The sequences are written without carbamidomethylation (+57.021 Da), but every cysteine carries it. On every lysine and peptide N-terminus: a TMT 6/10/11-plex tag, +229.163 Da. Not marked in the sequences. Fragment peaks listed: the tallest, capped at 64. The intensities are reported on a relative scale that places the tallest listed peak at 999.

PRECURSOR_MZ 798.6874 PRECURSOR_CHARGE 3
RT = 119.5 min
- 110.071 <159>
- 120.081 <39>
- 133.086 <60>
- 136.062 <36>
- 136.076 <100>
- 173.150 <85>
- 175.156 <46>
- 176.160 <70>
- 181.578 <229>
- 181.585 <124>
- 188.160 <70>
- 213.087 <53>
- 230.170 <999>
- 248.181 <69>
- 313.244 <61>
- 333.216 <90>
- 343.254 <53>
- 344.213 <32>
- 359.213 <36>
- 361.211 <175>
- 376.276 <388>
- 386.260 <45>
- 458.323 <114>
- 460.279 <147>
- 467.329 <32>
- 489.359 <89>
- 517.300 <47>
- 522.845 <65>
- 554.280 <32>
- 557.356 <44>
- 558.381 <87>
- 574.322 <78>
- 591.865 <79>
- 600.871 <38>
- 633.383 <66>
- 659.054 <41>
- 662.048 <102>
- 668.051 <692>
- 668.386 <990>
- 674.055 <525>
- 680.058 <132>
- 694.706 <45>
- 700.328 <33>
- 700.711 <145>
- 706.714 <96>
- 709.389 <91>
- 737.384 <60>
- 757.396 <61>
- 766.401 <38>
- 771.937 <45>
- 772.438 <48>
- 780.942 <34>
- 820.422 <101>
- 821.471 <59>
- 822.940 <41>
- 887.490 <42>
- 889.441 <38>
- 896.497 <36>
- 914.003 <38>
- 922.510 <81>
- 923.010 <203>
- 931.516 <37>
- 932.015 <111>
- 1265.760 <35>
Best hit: MVGGYT(ph)S(ph)S(ph)EKS(ph)IK
Probability: 95%
Chemical formula: C83[13C]12H163N18[15N]3O39P4S
Error: +0.1 ppm
Explained intensity: 33%
Protein's organism: Plasmodium falciparum
Residues whose order the peaks leave open: T6-S11
Peaks accounted for:
- 110.071 <159> [?]
- 120.081 <39> [?]
- 133.086 <60> [?]
- 136.062 <36> [?]
- 136.076 <100> [imm. Y]
- 173.150 <85> [?]
- 175.156 <46> [?]
- 176.160 <70> [?]
- 181.578 <229> [?]
- 181.585 <124> [?]
- 188.160 <70> [?]
- 213.087 <53> [?]
- 230.170 <999> [intact tag]
- 248.181 <69> [?]
- 313.244 <61> [?]
- 333.216 <90> [a1]
- 343.254 <53> [?]
- 344.213 <32> [?]
- 359.213 <36> [?]
- 361.211 <175> [b1]
- 376.276 <388> [y1]
- 386.260 <45> [?]
- 458.323 <114> [y4-98^2]
- 460.279 <147> [b2]
- 467.329 <32> [?]
- 489.359 <89> [y2]
- 517.300 <47> [b3]
- 522.845 <65> [y5-98^2]
- 554.280 <32> [?]
- 557.356 <44> [?]
- 558.381 <87> [y3-98]
- 574.322 <78> [b4]
- 591.865 <79> [?]
- 600.871 <38> [?]
- 633.383 <66> [?]
- 659.054 <41> [?]
- 662.048 <102> [?]
- 668.051 <692> [?]
- 668.386 <990> [?]
- 674.055 <525> [?]
- 680.058 <132> [?]
- 694.706 <45> [?]
- 700.328 <33> [?]
- 700.711 <145> [?]
- 706.714 <96> [?]
- 709.389 <91> [a5]
- 737.384 <60> [b5]
- 757.396 <61> [?]
- 766.401 <38> [?]
- 771.937 <45> [?]
- 772.438 <48> [?]
- 780.942 <34> [?]
- 820.422 <101> [b6-98]
- 821.471 <59> [?]
- 822.940 <41> [?]
- 887.490 <42> [?]
- 889.441 <38> [?]
- 896.497 <36> [?]
- 914.003 <38> [?]
- 922.510 <81> [?]
- 923.010 <203> [?]
- 931.516 <37> [?]
- 932.015 <111> [?]
- 1265.760 <35> [?]

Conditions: Species: Plasmodium falciparum 3D7. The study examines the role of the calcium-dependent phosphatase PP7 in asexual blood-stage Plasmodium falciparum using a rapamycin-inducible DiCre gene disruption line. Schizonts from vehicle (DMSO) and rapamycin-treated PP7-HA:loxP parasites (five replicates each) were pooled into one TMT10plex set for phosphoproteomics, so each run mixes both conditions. Experimental condition: strain: 3D7 DiCre PP7-HA:loxP; material: schizonts (saponin-lysed parasite pellet); medium: RPMI 1640 with Albumax II in human erythrocytes; extract: SMOAC phosphopeptide enrichment, basic reversed-phase fractionation; tmt channels: vehicle (DMSO) vs rapamycin-induced PP7 disruption, 5 each; fraction: fraction 4. Protease used: trypsin. Measured on Orbitrap Eclipse (HCD).